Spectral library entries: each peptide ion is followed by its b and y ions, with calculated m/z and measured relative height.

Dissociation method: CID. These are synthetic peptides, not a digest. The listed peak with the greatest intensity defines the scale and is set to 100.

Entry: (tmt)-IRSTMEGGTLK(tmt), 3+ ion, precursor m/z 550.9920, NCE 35
188.642 3 y1++
250.181 10 b2++
293.697 8 b3++
343.254 8 b1+
344.221 10 b4++
352.729 5 y5++
376.276 100 y1+
409.741 5 b5++
474.263 79 b6++
482.770 8 y7++
489.360 69 y2+
499.355 10 b2+
502.773 36 b7++
531.284 92 b8++
533.294 33 y8++
576.810 3 y9++
581.808 33 b9++
586.387 13 b3+
590.407 13 y3+
638.350 36 b10++
647.429 44 y4+
654.861 13 y10++
687.435 8 b4+
704.450 51 y5+
818.476 3 b5+
833.493 10 y6+
947.518 10 b6+
1061.561 3 b8+

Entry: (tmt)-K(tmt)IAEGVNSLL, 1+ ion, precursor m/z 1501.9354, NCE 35
587.428 53 b1+
700.512 37 b2+
771.549 37 b3+
900.592 90 b4+
957.613 43 b5+
1056.682 62 b6+
1170.725 59 b7+
1257.757 59 b8+
1370.841 100 b9+

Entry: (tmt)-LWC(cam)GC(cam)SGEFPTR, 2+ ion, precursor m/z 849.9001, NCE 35
276.167 2 y2+
343.254 38 b1+
373.219 14 y3+
397.196 1 y7++
477.211 2 y8++
505.722 1 y9++
520.288 89 y4+
529.334 24 b2+
585.737 1 y10++
649.330 3 y5+
678.777 2 y11++
689.364 19 b3+
706.352 12 y6+
746.386 10 b4+
793.384 18 y7+
906.416 13 b5+
953.415 5 y8+
993.448 11 b6+
1010.436 35 y9+
1050.470 8 b7+
1170.467 48 y10+
1179.512 100 b8+
1326.581 52 b9+
1356.546 84 y11+
1524.681 13 b11+

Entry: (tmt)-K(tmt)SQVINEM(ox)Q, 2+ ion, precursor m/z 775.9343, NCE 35
294.112 5 y2+
423.154 1 y3+
451.297 13 b4++
507.839 15 b5++
537.197 5 y4+
564.861 38 b6++
587.428 12 b1+
629.382 100 b7++
650.281 5 y5+
674.460 3 b2+
702.900 66 b8++
749.350 3 y6+
802.519 9 b3+
901.587 23 b4+
964.440 2 y8+
1014.671 35 b5+
1128.714 12 b6+
1257.757 14 b7+
1404.792 1 b8+

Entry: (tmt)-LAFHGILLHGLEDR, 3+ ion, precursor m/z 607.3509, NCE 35
175.119 5 y1+
290.146 16 y2+
343.254 3 b1+
349.713 23 b4++
363.680 25 y6++
378.224 70 b5++
414.291 4 b2+
419.188 4 y3+
434.766 96 b6++
491.308 100 b7++
532.273 9 y4+
547.850 27 b8++
561.360 35 b3+
589.294 68 y5+
616.379 17 b9++
644.890 7 b10++
698.419 13 b4+
701.432 10 b11++
703.881 2 y12++
726.353 78 y6+
739.399 5 y13++
755.440 8 b5+
765.953 23 b12++
823.467 25 b13++
839.437 33 y7+
868.524 9 b6+
952.521 23 y8+
981.608 8 b7+
1065.605 2 y9+
1094.692 18 b8+
1122.627 4 y10+

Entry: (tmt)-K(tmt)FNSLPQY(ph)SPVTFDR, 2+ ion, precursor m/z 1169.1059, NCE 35
437.214 2 y3+
538.262 18 y4+
587.428 23 b1+
596.755 1 y9++
637.330 3 y5+
645.282 3 y10++
701.824 3 y11++
734.497 38 b2+
745.340 2 y12++
758.902 3 b8++
802.418 8 b9++
821.415 17 y7+
848.539 28 b3+
850.944 7 b10++
875.895 6 y14++
900.479 6 b11++
935.571 24 b4+
951.002 5 b12++
1024.536 8 b13++
1048.656 100 b5+
1064.445 11 y8+
1082.050 22 b14++
1145.708 25 b6+
1192.503 10 y9+
1273.767 9 b7+
1289.556 78 y10+
1402.640 15 y11+
1489.672 19 y12+
1516.797 8 b8+
1603.829 18 b9+
1700.881 1 b10+
1750.784 10 y14+
1799.950 13 b11+

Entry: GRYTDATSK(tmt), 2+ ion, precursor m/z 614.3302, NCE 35
214.130 3 b2+
376.276 9 y1+
377.193 3 b3+
463.308 15 y2+
478.241 2 b4+
564.355 17 y3+
585.819 4 y8++
593.268 100 b5+
635.393 83 y4+
664.305 3 b6+
750.419 10 y5+
765.353 3 b7+
851.467 7 y6+
852.385 4 b8+
1014.531 10 y7+

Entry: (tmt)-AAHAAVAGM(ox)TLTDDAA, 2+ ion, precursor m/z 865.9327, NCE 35
301.207 2 b1+
372.244 3 b2+
439.756 3 b8++
492.194 2 y5+
509.303 6 b3+
513.274 6 b9++
563.797 9 b10++
580.340 6 b4+
605.278 4 y6+
620.339 8 b11++
651.378 15 b5+
670.863 7 b12++
680.314 2 y14++
706.325 7 y7+
715.833 2 y15++
728.377 22 b13++
750.446 31 b6+
785.890 86 b14++
821.483 100 b7+
853.361 2 y8+
878.505 4 b8+
910.382 4 y9+
981.419 8 y10+
1025.540 8 b9+
1080.488 3 y11+
1126.588 2 b10+
1151.525 2 y12+
1222.562 2 y13+
1239.672 8 b11+